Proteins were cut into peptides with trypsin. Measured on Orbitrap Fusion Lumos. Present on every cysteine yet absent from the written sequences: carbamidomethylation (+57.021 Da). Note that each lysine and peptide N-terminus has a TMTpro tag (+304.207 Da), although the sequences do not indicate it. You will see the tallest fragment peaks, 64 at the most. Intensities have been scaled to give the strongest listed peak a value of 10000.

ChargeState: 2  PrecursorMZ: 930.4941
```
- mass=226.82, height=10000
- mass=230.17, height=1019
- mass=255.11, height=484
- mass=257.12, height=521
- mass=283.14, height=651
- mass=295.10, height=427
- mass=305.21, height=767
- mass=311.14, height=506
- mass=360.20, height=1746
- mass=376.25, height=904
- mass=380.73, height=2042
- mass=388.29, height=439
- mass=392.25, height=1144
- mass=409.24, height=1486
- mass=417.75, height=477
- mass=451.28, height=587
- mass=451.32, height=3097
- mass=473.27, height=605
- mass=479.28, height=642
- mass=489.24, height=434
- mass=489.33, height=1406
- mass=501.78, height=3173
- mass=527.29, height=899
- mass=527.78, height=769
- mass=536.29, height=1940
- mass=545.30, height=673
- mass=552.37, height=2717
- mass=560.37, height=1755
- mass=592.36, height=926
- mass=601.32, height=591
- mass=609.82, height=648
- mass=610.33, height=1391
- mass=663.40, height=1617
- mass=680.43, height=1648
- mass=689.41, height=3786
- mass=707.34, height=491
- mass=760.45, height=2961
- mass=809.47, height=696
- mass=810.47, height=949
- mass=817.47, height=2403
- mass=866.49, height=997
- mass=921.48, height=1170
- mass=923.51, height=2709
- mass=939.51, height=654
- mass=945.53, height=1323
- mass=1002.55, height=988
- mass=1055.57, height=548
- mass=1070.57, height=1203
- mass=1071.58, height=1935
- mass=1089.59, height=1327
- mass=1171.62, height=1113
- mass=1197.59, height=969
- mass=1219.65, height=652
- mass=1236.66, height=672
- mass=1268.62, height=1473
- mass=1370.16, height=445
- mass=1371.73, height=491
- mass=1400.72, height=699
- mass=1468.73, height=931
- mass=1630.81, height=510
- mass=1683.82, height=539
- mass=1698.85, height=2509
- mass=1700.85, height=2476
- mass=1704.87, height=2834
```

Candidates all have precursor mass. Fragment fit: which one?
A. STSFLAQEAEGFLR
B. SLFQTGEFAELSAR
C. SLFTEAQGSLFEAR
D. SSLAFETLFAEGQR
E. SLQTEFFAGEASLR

Option D. Looking at matched b and y ions, we get 2 for A, 2 for B, 2 for C, 14 for D and 2 for E.

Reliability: high
Marked peaks: y3 360.20, y4 489.24, y6 707.34, y8 921.48, y10 1197.59, y11 1268.62, y13 1468.73, b1 392.25, b2 479.28, b3 592.36, b4 663.40, b5 810.47, b6 939.51, b10 1371.73, a2 451.28, tag ion 305.21